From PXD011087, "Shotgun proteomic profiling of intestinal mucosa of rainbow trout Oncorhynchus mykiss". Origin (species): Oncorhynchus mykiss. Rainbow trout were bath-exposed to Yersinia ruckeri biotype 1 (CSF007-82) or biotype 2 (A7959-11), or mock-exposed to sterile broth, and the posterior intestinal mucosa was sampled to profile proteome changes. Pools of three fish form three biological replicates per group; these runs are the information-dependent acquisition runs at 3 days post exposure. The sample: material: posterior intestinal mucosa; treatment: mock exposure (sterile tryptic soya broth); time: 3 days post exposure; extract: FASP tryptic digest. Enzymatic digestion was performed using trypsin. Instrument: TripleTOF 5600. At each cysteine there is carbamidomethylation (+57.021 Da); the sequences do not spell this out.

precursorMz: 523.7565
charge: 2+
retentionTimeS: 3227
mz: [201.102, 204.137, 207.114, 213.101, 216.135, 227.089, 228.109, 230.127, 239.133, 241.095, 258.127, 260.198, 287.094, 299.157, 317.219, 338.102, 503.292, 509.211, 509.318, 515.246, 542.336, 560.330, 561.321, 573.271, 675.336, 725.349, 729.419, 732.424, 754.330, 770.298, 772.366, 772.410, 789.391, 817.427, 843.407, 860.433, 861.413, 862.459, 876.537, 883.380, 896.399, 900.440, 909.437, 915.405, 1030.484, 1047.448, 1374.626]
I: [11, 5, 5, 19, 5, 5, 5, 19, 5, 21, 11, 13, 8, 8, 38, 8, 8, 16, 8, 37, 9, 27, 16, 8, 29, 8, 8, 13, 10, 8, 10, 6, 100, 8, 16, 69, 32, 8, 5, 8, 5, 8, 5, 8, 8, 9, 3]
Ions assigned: 230.127 [a2]; 258.127 [b2]; 260.198 [y2]; 317.219 [y3]; 503.292 [y4]; 515.246 [prec-NH3^2]; 560.330 [y5]; 675.336 [y6]; 770.298 [b7-NH3]; 772.366 [y7-NH3]; 789.391 [y7]; 843.407 [y8-NH3]; 860.433 [y8]; 883.380 [b8-NH3]
Sequence: WANDGWGLK
P(correct): 99%
PTMs: none | Theoretical neutral mass: 1045.4981 Da | Error: +0.3 ppm | Bonds covered: 7 of 8 | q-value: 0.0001 | Precursor neutral mass: 1045.498 Da | Order taken from the database: L8-K9